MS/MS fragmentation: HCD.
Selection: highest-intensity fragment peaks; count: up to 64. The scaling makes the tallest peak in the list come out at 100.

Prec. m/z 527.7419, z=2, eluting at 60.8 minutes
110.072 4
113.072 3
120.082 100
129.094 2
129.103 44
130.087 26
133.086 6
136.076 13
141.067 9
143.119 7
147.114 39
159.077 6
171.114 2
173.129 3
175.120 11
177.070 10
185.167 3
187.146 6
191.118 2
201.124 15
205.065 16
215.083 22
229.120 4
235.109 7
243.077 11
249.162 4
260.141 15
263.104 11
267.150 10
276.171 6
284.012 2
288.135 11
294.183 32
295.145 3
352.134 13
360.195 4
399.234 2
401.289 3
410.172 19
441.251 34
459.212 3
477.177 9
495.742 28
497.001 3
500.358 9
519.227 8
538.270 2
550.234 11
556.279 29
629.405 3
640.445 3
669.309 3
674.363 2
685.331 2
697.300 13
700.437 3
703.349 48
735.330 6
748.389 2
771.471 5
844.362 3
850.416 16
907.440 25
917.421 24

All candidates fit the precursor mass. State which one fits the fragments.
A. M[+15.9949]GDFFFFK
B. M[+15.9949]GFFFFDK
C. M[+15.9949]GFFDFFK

M[+15.9949]GFFDFFK, candidate C.

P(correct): 0.99
Ion assignments:
ion	m/z
y1	147.114
y2	294.183
y3	441.251
y4	556.279
y5	703.349
y6	850.416
y7	907.440
b2	205.065
b3	352.134
y1-18	129.103
y1-17	130.087
y2-18	276.171
y4-18	538.270
b2-64	141.067
b3-64	288.135
b5-64	550.234
b6-64	697.300
a2	177.070
parent-64(2+)	495.742
parent-17(2+)	519.227
int. FD-28	235.109
int. FD	263.104
int. FF-28	267.150
int. FF	295.145
int. FFD	410.172
imm(F)	120.082